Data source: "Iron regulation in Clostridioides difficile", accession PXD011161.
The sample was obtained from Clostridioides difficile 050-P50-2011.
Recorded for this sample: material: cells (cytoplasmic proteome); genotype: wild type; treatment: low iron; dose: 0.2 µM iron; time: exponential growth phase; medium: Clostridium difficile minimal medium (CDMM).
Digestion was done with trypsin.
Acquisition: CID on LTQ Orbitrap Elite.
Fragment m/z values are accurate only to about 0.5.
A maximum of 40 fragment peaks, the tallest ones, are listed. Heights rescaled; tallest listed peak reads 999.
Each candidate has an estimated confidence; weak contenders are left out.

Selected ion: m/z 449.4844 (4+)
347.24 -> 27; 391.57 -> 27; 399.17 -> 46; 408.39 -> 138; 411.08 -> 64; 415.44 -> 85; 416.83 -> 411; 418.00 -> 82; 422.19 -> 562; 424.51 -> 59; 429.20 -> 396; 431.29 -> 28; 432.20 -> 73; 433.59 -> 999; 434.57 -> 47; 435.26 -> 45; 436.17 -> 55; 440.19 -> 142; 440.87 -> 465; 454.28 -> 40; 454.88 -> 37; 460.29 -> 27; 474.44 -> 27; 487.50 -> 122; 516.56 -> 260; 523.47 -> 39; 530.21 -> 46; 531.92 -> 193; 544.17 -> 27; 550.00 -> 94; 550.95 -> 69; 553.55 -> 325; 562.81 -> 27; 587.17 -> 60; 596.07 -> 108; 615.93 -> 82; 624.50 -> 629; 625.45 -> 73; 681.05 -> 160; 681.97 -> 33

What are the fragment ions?
y3 +LSK 347.24; y4 +L 460.29; y8++ 474.44; y9++ +D 531.92; y10++ +Q 596.07; y11++ +G 624.50; y11+++ 416.83; y12++ +I 681.05; y13+++ +V 487.50; y14+++ +S 516.56; b4 435.26; y15+++ or b10++ 550.00

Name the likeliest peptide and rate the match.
{"M[Oxidation]TSVIGQDNHHVLLSK": 0.99}

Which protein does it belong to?
P-type Ca(2+) transporter (BN1095_260025, A0A069A961), residues 462 to 477 (not unique: other genes encoding it, 3).

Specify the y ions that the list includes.
y3, y4, y8, y9, y10, y11, y12, y13 and y14.

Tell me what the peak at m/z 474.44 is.
The peak at m/z 474.44 is the ion y8++, which here means the last 8 residues (NHHVLLSK), charge 2+.